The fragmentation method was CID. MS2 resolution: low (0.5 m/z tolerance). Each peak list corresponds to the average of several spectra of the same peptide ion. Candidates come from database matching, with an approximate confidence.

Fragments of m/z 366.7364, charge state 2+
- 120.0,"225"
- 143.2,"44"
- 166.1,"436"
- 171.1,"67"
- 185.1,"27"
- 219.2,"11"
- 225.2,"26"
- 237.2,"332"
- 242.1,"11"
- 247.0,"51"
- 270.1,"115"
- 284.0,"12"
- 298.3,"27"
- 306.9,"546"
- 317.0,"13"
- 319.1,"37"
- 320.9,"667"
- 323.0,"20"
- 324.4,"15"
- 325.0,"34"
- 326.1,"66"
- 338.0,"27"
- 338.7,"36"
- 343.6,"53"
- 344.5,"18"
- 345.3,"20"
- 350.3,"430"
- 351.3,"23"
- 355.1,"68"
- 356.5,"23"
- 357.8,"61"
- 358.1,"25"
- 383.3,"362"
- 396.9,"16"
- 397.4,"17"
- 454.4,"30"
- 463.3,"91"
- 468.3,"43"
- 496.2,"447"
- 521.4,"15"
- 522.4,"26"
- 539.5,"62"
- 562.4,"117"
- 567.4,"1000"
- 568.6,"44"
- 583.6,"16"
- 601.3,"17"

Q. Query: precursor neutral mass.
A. The value is 731.458 Da, the product of (m/z − 1.00728) and 2.

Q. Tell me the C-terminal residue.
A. Phenylalanine, i.e. F.

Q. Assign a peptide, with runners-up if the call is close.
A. GLVLIAF - 98%

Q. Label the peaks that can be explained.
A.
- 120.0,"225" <F immonium>
- 143.2,"44" <a2>
- 166.1,"436" <y1>
- 171.1,"67" <b2>
- 185.1,"27" <none>
- 219.2,"11" <none>
- 225.2,"26" <none>
- 237.2,"332" <y2>
- 242.1,"11" <none>
- 247.0,"51" <none>
- 270.1,"115" <b3>
- 284.0,"12" <none>
- 298.3,"27" <none>
- 306.9,"546" <none>
- 317.0,"13" <none>
- 319.1,"37" <none>
- 320.9,"667" <none>
- 323.0,"20" <none>
- 324.4,"15" <none>
- 325.0,"34" <none>
- 326.1,"66" <none>
- 338.0,"27" <none>
- 338.7,"36" <none>
- 343.6,"53" <none>
- 344.5,"18" <none>
- 345.3,"20" <none>
- 350.3,"430" <y3>
- 351.3,"23" <y3 M+1>
- 355.1,"68" <none>
- 356.5,"23" <none>
- 357.8,"61" <p-H2O(2+)>
- 358.1,"25" <none>
- 383.3,"362" <b4>
- 396.9,"16" <none>
- 397.4,"17" <none>
- 454.4,"30" <none>
- 463.3,"91" <y4>
- 468.3,"43" <none>
- 496.2,"447" <none>
- 521.4,"15" <none>
- 522.4,"26" <none>
- 539.5,"62" <none>
- 562.4,"117" <y5>
- 567.4,"1000" <b6>
- 568.6,"44" <b6 M+1>
- 583.6,"16" <none>
- 601.3,"17" <none>

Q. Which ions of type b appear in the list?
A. b2, b3, b4 and b6.